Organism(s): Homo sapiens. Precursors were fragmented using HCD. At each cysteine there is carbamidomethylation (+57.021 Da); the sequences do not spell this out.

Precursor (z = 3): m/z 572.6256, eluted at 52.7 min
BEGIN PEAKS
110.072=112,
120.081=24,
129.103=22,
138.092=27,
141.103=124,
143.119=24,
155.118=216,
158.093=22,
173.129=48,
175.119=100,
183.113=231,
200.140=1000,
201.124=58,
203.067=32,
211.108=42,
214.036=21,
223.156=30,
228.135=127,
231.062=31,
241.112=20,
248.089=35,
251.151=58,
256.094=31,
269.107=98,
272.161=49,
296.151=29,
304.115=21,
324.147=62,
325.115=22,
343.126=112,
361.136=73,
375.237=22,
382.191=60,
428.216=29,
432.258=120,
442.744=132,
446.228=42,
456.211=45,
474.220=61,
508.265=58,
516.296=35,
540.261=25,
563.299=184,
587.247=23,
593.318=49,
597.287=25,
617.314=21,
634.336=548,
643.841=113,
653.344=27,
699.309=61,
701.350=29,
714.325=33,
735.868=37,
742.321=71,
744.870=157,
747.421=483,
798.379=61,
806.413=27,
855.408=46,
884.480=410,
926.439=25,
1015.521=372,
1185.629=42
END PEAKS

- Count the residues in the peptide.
  The peptide has 16 residues.

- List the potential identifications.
  NISDTGIMHLAMGSLR
Probability: 99%
Also possible: none found

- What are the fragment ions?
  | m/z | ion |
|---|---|
| 110.072 | Imm-H |
| 158.093 | y1-NH3 |
| 173.129 | internal-IS-CO |
| 175.119 | y1 |
| 183.113 | internal-IS-H2O |
| 200.140 | a2 |
| 201.124 | internal-IS |
| 203.067 | internal-SD |
| 211.108 | b2-NH3 |
| 223.156 | internal-HL-CO |
| 228.135 | b2 |
| 241.112 | internal-MH-CO |
| 251.151 | internal-HL |
| 269.107 | internal-MH |
| 272.161 | internal-TGI |
| 304.115 | internal-SDT |
| 361.136 | internal-SDTG |
| 375.237 | y3 |
| 382.191 | internal-IMH |
| 432.258 | y4 |
| 442.744 | y8 2+ |
| 508.265 | y9 2+ |
| 563.299 | y5 |
| 593.318 | y11 2+ |
| 617.314 | y6-NH3 |
| 634.336 | y6 |
| 643.841 | y12 2+ |
| 701.350 | b7 |
| 735.868 | y14-H2O 2+ |
| 744.870 | y14 2+ |
| 747.421 | y7 |
| 884.480 | y8 |
| 1015.521 | y9 |
| 1185.629 | y11 |

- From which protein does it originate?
  F-box/LRR-repeat protein 14 (FBXL14, Q8N1E6), residues 265 to 280.

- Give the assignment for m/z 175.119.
  The ion y1 accounts for m/z 175.119: the last residue (R), charge 1+.

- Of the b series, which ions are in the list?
  b2 and b7.